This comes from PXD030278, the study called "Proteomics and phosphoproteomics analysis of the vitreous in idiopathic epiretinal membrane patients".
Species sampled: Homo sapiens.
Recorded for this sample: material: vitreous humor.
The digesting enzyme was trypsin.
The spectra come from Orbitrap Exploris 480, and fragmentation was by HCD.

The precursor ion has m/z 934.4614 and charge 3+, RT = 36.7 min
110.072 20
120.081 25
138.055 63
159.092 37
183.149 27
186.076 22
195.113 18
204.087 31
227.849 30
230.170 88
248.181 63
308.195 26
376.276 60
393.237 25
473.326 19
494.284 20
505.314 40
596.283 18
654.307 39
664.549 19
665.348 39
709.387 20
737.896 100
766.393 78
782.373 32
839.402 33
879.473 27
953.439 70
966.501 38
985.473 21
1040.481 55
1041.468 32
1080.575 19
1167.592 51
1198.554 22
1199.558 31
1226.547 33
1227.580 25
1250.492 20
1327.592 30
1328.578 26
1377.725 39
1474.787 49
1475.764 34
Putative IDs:
- (+229.16)-YTC(+57.02)QGNSWTPPISNSLTC(+57.02)EK(+229.16) (confidence 0.99)
Modified residues: a TMT 6/10/11-plex tag on the N-terminus, carbamidomethylation on C3, carbamidomethylation on C18 and a TMT 6/10/11-plex tag on K20
Elemental formula: C115[13C]8H191N29[15N]2O39S2
Calculated monoisotopic mass: 2800.3566 Da
Mass error: +2.1 ppm
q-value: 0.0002
Source protein: Complement component C6 (C6, P13671)
Taxon: Homo sapiens
Measured neutral mass: 2800.362 Da
Residues the ladder does not order: P11-I12
Fragment matches:
159.092	immonium W
195.113	internal-PP
230.170	intact tag
308.195	internal-PPI
376.276	y1
393.237	b1
494.284	b2
505.314	y2
654.307	b3
665.348	y3
737.896	y11^2+
766.393	y4
782.373	b4
839.402	b5
879.473	y5
953.439	b6
966.501	y6
1040.481	b7
1080.575	y7
1167.592	y8
1198.554	a8
1199.558	a8 13C
1226.547	b8
1327.592	b9
1377.725	y10
1474.787	y11